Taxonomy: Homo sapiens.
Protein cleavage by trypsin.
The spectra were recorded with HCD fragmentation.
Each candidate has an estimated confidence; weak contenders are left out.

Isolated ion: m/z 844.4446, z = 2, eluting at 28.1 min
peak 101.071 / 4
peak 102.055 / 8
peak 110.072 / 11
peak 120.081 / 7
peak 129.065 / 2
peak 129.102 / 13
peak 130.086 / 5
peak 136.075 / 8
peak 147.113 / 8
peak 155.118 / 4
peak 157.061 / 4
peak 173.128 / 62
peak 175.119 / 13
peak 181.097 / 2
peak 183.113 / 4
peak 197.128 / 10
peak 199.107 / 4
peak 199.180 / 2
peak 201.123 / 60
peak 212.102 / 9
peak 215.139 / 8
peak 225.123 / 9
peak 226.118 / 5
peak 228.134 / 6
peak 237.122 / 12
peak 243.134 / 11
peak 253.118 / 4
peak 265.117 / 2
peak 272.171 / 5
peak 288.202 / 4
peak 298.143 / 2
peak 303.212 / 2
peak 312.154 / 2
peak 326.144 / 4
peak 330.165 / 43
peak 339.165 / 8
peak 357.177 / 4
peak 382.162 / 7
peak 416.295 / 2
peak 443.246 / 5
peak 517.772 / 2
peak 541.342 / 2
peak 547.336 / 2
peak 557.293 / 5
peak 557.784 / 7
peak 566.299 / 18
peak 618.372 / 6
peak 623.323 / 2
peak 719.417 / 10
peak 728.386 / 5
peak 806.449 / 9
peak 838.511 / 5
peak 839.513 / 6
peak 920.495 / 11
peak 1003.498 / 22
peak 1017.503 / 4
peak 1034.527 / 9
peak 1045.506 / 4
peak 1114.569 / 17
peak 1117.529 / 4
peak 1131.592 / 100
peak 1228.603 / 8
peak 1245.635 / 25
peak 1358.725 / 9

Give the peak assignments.
y1+ +K (147.11), y2+ +R (303.21), y3+ +L (416.30), y4+ +M (547.34), y5+ +A (618.37), y6+ +T (719.42), y7+ +S (806.45), y8+ +N (920.50), y9+ +N (1034.53), y9++ (517.77), y10+ +P (1131.59), y10++ (566.30), y11+ +N (1245.64), y11++ (623.32), y12+ +L (1358.73), b2+ +SL (201.12), b3+ +E (330.17), b4+ +L (443.25), b5+ +N (557.29), y1-H2O+ (129.10), y1-NH3+ (130.09), y9-NH3+ (1017.50), y10-NH3+ (1114.57), y10-NH3++ (557.78), y11-NH3+ (1228.60), b2-H2O+ (183.11), b3-H2O+ (312.15), a2+ (173.13), NP internal (212.10), LE-CO internal (215.14), LE-H2O internal (225.12), LN internal (228.13), LE internal (243.13), NPN internal (326.14), ELN-H2O internal (339.17), ELN internal (357.18), imm(E) (102.06)

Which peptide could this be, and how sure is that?
1. SLELNPNNSTAMLRK (confidence 99%)

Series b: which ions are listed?
b2, b3, b4 and b5.